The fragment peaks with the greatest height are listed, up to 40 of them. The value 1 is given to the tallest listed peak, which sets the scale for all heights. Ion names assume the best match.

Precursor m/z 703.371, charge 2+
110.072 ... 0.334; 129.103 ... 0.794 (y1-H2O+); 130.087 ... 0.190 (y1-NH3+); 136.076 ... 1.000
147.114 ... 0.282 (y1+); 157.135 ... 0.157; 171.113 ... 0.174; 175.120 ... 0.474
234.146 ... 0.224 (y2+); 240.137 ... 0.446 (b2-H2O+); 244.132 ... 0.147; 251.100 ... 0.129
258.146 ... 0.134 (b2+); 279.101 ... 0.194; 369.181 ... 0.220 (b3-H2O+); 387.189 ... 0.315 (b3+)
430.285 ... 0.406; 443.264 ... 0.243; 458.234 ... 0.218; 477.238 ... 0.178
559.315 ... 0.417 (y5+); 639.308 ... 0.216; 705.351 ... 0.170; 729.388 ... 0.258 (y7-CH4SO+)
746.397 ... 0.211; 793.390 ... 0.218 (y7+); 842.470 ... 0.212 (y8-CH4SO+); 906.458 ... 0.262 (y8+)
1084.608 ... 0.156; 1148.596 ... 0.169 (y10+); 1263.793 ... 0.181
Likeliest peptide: EKEILSM(+15.99)PDLSK
Confidence: confident
Not ruled out: none in contention
Modifications: oxidation on M7; Chemical formula: C60H104N14O22S; Calculated monoisotopic mass: 1404.7170 Da; Matched intensity: 47%; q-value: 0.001; Taxon: Saccharomyces cerevisiae

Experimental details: The biological material was derived from Saccharomyces cerevisiae. Recorded for this sample: material: mitochondria; genotype: fmp40 deletion; method: Orbitrap Exploris 480, DDA positive mode. Peptides were generated by digestion with trypsin. Fragmentation: HCD.